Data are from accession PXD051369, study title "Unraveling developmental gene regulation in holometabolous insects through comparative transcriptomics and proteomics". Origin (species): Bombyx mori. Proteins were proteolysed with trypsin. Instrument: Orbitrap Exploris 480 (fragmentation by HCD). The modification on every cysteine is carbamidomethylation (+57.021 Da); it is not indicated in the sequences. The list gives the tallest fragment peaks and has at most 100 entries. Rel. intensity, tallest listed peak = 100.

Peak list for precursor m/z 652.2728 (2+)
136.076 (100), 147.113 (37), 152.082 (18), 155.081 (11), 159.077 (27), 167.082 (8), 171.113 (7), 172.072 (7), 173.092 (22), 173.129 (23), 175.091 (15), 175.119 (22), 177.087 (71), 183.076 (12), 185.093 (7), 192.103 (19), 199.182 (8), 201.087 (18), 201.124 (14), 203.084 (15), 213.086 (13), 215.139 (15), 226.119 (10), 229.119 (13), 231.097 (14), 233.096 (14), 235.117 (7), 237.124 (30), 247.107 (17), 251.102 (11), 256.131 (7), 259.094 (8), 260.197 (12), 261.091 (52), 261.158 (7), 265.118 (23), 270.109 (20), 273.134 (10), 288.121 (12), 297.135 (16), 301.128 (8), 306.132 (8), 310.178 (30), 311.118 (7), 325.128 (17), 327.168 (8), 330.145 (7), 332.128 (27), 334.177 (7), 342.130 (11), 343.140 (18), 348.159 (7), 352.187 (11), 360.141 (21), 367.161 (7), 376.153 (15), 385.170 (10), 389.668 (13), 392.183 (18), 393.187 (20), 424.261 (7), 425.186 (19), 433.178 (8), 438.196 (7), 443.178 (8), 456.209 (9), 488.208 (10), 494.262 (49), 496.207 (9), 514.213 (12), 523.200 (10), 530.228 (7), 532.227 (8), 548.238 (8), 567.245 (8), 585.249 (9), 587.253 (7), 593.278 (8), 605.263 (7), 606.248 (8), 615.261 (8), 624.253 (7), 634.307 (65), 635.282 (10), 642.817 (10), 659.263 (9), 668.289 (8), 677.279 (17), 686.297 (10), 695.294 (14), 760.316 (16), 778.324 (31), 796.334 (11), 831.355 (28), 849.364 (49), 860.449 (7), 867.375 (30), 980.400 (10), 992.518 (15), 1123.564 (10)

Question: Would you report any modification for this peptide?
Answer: No modification to report.

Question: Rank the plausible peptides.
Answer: YTEETATAMEAS
Estimated confidence: 99%
Also possible: none close

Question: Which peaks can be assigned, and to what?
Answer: 136.076 imm. Y, 159.077 y2-H2O, 177.087 y2, 237.124 a2, 247.107 b2-H2O, 265.118 b2, 288.121 y3-H2O, 306.132 y3, 332.128 int(AME), 342.130 int(TEE-H2O), 360.141 int(TEE), 376.153 b3-H2O, 433.178 int(TAME), 523.200 b4, 606.248 b5-H2O, 624.253 b5, 677.279 b6-H2O, 695.294 b6, 778.324 b7-H2O, 796.334 b7, 849.364 b8-H2O, 867.375 b8, 980.400 b9-H2O

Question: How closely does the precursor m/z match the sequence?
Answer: The computed m/z is 652.2716; the error is therefore +1.9 ppm.